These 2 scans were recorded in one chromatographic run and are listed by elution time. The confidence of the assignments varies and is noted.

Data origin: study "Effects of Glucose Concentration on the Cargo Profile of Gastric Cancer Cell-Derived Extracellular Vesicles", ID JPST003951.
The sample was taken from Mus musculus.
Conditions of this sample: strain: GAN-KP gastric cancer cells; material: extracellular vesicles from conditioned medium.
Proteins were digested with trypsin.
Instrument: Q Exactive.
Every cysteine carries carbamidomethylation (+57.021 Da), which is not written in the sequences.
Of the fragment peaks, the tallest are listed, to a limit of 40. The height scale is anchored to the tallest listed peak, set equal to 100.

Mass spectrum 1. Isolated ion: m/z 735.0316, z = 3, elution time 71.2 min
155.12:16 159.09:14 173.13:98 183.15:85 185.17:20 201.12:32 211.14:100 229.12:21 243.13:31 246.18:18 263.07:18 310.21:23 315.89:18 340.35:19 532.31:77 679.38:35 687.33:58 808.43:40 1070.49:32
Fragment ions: 246.18 is y2; 532.31 is y6; 679.38 is y7; 808.43 is y8; 1070.49 is y10; 201.12 is b2; 173.13 is a2; 183.15 is internal LP-28; 211.14 is internal LP; 263.07 is internal DM[+15.9949]; 310.21 is internal PIV; 687.33 is internal PIVFDD
Best hit: SLPIVFDDFVDM[+15.9949]EFGTGAVK [probable, 90%]
PTMs: oxidation on M12
Cleavages seen: 6 of 19
Neutral mass: 2202.073 Da
Residues whose order the peaks leave open: S1-L2, P3-V10, D11-M12, G15-A18, V19-K20

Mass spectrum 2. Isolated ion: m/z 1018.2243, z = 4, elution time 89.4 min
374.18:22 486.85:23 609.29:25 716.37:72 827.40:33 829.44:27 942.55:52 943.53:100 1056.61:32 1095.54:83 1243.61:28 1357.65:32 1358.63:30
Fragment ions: 609.29 is y5; 1095.54 is y9; 1357.65 is y11; 827.40 is b8
Best hit: SLGQNPTEAELQDMINEVDADGNGTIDFPEFLTMMAR [uncertain, 60%]; other [uncertain, 40%]
Neutral mass: 4068.868 Da